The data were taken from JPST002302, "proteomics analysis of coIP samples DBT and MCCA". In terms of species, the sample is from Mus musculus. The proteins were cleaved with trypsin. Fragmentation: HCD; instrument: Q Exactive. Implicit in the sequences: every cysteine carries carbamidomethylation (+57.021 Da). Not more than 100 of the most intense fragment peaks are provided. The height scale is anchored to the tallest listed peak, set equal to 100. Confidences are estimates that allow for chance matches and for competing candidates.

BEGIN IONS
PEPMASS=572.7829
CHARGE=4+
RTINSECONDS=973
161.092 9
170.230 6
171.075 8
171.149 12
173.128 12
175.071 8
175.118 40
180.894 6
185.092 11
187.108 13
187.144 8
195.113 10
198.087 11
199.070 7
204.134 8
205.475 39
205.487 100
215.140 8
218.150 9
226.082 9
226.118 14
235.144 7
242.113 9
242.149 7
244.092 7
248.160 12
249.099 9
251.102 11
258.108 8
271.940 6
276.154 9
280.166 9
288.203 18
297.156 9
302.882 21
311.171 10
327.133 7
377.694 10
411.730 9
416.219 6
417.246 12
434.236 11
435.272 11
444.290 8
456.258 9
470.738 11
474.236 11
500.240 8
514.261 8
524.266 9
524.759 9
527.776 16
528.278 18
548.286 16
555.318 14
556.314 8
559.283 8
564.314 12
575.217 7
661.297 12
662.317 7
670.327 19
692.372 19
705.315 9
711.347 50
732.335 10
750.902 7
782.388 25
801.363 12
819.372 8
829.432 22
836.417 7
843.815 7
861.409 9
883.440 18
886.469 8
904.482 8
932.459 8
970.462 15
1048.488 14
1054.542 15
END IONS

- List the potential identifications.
  IREN(+0.98)M(+15.99)ASLQSSPQHQELFR 0.95

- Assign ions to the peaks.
  175.118 = y1, 435.272 = y3, 564.314 = y4, 692.372 = y5, 829.432 = y6, 1054.542 = y8, 527.776 = y8^2+, 514.261 = b4, 661.297 = b5, 732.335 = b6, 819.372 = b7, 932.459 = b8, 470.738 = y7-17^2+, 670.327 = y11-17^2+, 801.363 = b7-18, 1048.488 = b18-18^2+, 528.278 = y8^2+ M+1

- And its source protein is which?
  Very long-chain specific acyl-CoA dehydrogenase, mitochondrial (Acadvl, P50544), residues 615 to 633.

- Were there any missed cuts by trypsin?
  The enzyme failed to cut after R2, giving a count of 1.

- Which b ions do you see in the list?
  b4, b5, b6, b7 and b8.

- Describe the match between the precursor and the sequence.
  Error in ppm: +0.4 (calculated m/z 572.7827).